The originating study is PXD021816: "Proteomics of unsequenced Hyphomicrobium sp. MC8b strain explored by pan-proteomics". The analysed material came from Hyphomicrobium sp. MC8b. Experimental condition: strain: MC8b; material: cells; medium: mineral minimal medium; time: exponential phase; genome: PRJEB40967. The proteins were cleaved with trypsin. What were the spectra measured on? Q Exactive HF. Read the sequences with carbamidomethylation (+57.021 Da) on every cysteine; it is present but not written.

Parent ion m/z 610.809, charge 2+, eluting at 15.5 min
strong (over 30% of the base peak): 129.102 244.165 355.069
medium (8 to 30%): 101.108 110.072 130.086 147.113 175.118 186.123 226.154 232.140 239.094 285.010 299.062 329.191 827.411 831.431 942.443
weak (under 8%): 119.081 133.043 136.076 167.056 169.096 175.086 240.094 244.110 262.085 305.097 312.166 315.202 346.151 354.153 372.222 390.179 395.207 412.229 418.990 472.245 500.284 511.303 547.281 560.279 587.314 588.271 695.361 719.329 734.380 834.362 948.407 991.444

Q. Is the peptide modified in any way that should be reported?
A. None.

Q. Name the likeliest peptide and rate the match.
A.
- KTCPFSGAGAPK (99%)

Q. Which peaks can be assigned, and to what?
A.
101.11,a1+
129.10,y1-H2O+
130.09,y1-NH3+
133.04,imm. C(cam)
147.11,y1+
226.15,y2-H2O+
244.17,y2+
315.20,y3+
372.22,y4+
390.18,b3+
500.28,y6+
587.31,y7+
734.38,y8+
831.43,y9+

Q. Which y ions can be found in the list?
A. y1, y2, y3, y4, y6, y7, y8 and y9.

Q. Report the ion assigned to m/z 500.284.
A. The ion y6+ accounts for m/z 500.284: the last 6 residues (GAGAPK), charge 1+.

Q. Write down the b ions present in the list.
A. b3.

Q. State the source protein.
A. Small ribosomal subunit protein bS18 (rpsR, A0A1I7NWH7, Hyphomicrobium facile), residues 20 to 31.